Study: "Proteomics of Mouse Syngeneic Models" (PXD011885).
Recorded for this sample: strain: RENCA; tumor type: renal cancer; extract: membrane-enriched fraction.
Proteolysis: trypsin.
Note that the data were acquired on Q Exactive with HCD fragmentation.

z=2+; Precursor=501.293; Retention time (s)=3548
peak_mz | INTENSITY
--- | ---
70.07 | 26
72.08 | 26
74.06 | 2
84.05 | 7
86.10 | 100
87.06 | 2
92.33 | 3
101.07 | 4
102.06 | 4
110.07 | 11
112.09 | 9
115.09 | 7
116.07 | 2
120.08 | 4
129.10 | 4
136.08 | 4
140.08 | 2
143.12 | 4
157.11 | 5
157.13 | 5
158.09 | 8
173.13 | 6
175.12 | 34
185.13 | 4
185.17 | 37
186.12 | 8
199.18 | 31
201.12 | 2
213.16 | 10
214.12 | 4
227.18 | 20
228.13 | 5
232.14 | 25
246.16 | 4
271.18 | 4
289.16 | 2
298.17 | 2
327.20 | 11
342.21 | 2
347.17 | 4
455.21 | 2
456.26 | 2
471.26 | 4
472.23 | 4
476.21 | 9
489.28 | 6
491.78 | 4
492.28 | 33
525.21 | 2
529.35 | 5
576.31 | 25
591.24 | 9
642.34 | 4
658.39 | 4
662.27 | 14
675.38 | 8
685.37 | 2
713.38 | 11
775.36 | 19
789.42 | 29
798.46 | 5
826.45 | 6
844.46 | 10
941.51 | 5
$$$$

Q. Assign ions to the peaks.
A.
* 72.08 = Imm-V
* 86.10 = Imm-L/I
* 87.06 = Imm-N
* 112.09 = Imm-R-NH3
* 157.11 = y1-H2O
* 158.09 = y1-NH3
* 173.13 = internal-SI-CO
* 175.12 = y1
* 185.17 = a2
* 186.12 = internal-NV-CO
* 201.12 = internal-SI
* 213.16 = b2
* 214.12 = internal-NV
* 228.13 = internal-IN
* 232.14 = y2
* 289.16 = y3
* 327.20 = b3
* 471.26 = y5-H2O
* 489.28 = y5
* 576.31 = y6
* 675.38 = y7
* 789.42 = y8

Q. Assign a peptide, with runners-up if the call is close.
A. {"VINVSSIGGR": "strong"}
Likely interfering peptide: RWEVAALR (2+, m/z 500.79): b3 472.23, y5 529.35, b5 642.34, y6 658.39, b6 713.38, y7 844.46